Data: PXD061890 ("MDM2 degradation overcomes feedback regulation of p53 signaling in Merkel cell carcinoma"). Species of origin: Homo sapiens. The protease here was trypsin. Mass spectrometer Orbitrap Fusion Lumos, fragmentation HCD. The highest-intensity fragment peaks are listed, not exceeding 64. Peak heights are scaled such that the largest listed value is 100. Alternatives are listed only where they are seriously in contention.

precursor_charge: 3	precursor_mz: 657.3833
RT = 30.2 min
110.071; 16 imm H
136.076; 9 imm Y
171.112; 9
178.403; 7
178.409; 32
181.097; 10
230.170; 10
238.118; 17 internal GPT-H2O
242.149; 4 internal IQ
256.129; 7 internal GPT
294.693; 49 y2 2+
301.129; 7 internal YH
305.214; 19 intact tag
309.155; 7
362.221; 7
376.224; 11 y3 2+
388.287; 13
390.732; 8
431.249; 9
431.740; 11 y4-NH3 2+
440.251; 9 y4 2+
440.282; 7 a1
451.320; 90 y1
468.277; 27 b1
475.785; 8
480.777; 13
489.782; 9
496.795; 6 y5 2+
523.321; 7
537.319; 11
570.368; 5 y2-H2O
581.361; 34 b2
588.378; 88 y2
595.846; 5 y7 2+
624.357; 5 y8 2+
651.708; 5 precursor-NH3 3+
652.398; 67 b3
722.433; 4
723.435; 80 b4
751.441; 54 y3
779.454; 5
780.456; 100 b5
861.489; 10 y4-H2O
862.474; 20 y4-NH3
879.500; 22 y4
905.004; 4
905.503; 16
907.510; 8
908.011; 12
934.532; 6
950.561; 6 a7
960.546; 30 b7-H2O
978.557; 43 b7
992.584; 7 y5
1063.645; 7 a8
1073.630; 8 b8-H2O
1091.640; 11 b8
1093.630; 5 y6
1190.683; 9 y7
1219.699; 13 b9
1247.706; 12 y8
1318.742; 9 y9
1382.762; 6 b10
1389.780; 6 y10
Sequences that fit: {"(tmtpro)-YLAAGPTIQYHK(tmtpro)": "99%"}
Modifications: a TMTpro tag on the N-terminus and a TMTpro tag on K12
Molecular formula: C80[13C]14H146N18[15N]4O23
Theoretical neutral mass: 1969.1282 Da
Precursor mass error: -0.1 ppm
Source protein: Vang-like protein 2 (VANGL2, Q9ULK5)
Position in protein: 441-452
Species: Homo sapiens